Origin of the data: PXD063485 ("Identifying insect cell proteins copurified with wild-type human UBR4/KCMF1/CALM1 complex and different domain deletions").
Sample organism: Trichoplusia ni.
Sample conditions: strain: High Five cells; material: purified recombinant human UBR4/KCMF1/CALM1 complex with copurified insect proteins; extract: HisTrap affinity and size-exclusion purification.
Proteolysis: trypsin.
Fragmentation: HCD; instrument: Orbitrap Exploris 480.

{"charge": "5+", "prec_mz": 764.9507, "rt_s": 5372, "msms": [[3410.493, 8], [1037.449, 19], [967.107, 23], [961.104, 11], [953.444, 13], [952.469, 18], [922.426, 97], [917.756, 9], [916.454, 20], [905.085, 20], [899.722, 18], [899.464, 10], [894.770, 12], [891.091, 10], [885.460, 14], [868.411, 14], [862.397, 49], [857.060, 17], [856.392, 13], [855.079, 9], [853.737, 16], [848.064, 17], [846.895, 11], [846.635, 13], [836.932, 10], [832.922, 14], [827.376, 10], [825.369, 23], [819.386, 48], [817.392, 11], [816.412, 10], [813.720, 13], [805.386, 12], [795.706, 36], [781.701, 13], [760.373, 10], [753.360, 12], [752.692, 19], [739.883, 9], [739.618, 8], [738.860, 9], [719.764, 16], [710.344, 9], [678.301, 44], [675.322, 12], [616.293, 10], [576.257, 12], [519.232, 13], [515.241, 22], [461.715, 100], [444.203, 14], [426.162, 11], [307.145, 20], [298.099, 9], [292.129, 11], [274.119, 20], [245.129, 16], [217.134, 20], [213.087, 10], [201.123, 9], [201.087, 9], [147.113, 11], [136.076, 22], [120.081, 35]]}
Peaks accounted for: y(1) +K = 147.11; y(2) +C(+57.02) = 307.15; y(3) +H = 444.20; y(4) +A = 515.24; y(5) +Y = 678.30; y(6) +F = 825.37; y(7) +P = 922.43; y(7)++ = 461.72; y(8) +D = 1037.45; y(8)++ = 519.23; b(2) +(+43.01)-TF = 292.13; b(4) +FH = 576.26; b(5) +V = 675.32; b(14)++ = 816.41; b(16)++ +AE = 916.45; b(20)+++ = 752.69; b(21)+++ +E = 795.71; b(22)+++ +A = 819.39; b(23)+++ +E = 862.40; b(24)+++ +Q = 905.09; b(26)+++ +AD = 967.11; b(2)-H2O = 274.12; int. AE = 201.09; int. VT = 201.12; int. DP = 213.09; int. PF-CO = 217.13; int. PF = 245.13; int. HC(+57.02) = 298.10; int. PFYAH = 616.29; Imm-F = 120.08; Imm-Y = 136.08
Shortlist:
1. (+43.01)-TFFHVTC(+57.02)GQRAGLLAEAHSEEAEQADPFYAHC(+57.02)K	85%
Calculated mass: 3819.7158 Da | Precursor error: +0.3 ppm | Matched intensity: 66% | Source protein: PHD finger protein 14 isoform X1 (LOC113500783, A0A7E5WAL0) | Protein positions: 261-293